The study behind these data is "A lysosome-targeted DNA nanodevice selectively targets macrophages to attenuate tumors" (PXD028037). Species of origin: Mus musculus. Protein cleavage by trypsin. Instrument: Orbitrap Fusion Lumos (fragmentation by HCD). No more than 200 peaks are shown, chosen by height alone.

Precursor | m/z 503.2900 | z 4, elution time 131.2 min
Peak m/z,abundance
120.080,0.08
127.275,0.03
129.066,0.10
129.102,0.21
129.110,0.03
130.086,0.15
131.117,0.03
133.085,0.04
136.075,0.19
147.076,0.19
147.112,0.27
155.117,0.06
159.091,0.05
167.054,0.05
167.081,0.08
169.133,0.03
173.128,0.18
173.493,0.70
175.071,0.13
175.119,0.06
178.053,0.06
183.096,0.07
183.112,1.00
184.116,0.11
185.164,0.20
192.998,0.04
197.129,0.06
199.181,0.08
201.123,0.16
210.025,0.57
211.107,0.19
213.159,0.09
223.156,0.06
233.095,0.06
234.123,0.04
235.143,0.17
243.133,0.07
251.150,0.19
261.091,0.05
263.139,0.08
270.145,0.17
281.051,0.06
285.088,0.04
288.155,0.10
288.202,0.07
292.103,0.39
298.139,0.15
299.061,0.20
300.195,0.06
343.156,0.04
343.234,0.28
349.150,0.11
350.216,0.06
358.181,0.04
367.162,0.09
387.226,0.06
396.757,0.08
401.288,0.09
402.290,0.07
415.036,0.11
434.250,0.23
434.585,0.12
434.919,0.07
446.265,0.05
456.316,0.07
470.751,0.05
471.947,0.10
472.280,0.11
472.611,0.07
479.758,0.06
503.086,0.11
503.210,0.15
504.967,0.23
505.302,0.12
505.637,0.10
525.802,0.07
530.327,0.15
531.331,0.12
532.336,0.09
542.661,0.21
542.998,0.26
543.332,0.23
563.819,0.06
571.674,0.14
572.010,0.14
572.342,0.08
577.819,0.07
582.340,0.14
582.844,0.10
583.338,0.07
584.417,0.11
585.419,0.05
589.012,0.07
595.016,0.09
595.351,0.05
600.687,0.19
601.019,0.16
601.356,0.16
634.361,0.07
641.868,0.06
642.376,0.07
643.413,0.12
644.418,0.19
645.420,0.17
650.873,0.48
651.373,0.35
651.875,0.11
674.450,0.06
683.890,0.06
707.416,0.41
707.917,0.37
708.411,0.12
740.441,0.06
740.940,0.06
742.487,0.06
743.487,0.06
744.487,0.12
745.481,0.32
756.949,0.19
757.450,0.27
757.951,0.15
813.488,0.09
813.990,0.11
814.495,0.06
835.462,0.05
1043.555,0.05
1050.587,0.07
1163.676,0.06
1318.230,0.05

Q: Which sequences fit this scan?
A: (pyro)-QVSSLVLHIEEAHKLPVK (prob. 99%)

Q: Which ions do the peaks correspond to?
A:
y1-H2O 129.10
y1-NH3 130.09
y1 147.11
a2 183.11
a2+i 184.12
b2 211.11
a3 270.15
internal-SSL 288.16
b3 298.14
y3 343.23
internal-VLH 350.22
b4-H2O 367.16
internal-VSSL 387.23
y7^2 396.76
y11^3 434.25
y11^3+i 434.59
y11^3+2i 434.92
y4 456.32
y12^3 471.95
y12^3+i 472.28
y12^3+2i 472.61
y13^3 504.97
y13^3+i 505.30
y13^3+2i 505.64
y9^2 525.80
y14^3 542.66
y14^3+i 543.00
y14^3+2i 543.33
y15^3 571.67
y15^3+i 572.01
y15^3+2i 572.34
y10^2 582.34
y10^2+i 582.84
y5 584.42
y5+i 585.42
y16^3 600.69
y16^3+i 601.02
y16^3+2i 601.36
y11-H2O^2 641.87
y11^2 650.87
y11^2+i 651.37
y11^2+2i 651.88
y12^2 707.42
y12^2+i 707.92
y13^2 756.95
y13^2+i 757.45
y13^2+2i 757.95
y14^2 813.49
y14^2+i 813.99
y14^2+2i 814.50
y9 1050.59
y10 1163.68

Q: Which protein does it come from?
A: Ras GTPase-activating protein 1 (Rasa1, E9PYG6), residues 583 to 600.

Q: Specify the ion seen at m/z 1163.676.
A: The ion y10 accounts for m/z 1163.676: the last 10 residues (IEEAHKLPVK), charge 1+.

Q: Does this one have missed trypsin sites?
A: Missed sites: 1, after K14.